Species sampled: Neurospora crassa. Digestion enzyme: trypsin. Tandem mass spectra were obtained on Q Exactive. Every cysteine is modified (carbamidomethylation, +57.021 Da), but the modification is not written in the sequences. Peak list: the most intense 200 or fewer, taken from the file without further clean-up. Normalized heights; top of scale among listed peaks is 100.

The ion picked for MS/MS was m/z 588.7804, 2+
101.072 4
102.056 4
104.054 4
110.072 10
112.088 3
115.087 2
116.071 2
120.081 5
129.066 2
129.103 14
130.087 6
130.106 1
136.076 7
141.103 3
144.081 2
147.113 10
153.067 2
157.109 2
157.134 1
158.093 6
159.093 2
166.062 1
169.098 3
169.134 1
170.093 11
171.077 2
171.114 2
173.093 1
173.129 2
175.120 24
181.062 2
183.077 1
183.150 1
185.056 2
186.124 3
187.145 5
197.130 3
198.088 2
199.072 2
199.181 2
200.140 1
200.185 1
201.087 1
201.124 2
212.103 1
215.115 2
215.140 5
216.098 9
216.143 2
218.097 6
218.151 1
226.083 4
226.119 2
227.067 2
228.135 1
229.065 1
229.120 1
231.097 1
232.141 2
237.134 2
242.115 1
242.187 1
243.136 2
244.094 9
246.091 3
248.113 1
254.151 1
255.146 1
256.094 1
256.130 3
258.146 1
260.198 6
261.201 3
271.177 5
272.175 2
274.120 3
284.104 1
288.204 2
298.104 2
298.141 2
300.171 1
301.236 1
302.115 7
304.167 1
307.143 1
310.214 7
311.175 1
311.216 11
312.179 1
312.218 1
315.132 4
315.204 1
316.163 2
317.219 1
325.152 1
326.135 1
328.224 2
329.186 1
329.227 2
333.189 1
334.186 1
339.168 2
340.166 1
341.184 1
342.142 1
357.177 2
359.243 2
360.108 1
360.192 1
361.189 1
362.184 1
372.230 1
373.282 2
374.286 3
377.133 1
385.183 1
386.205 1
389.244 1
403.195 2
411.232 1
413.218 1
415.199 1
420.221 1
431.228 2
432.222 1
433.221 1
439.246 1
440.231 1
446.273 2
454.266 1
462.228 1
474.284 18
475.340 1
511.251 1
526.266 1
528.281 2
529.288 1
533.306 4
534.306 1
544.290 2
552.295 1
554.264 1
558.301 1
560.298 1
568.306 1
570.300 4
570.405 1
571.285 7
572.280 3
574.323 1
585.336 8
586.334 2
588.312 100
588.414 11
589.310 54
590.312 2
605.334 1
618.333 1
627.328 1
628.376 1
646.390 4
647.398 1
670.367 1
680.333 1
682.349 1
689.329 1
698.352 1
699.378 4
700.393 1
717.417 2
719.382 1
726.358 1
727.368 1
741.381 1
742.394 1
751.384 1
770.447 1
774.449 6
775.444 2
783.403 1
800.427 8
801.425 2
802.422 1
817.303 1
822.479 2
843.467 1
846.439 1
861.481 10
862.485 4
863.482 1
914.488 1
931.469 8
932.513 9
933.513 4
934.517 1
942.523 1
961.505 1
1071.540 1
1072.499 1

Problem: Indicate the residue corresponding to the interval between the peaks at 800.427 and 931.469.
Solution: Measured gap 131.042 versus residue mass 131.040: a match to methionine (M).

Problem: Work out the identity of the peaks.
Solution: 175.120 (y1 +R), 288.204 (y2 +L), 359.243 (y3 +A), 585.336 (y5 +PE), 699.378 (y6 +N), 800.427 (y7 +T), 931.469 (y8 +M), 246.091 (b2 +NM), 377.133 (b3 +M), 157.109 (y1-H2O), 158.093 (y1-NH3), 271.177 (y2-NH3), 568.306 (y5-NH3), 682.349 (y6-NH3), 783.403 (y7-NH3), 229.065 (b2-NH3), 360.108 (b3-NH3), 218.097 (a2), 298.141 (int. PEA), 102.056 (Imm-E), 104.054 (Imm-M), 112.088 (Imm-R-NH3), 586.334 (y5 iso1), 801.425 (y7 iso1), 802.422 (y7 iso2)

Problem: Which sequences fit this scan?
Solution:
1. NMMTNPEALR: secure

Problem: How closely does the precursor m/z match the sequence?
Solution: By calculation the m/z is 588.7786, which means an error of +3.0 ppm.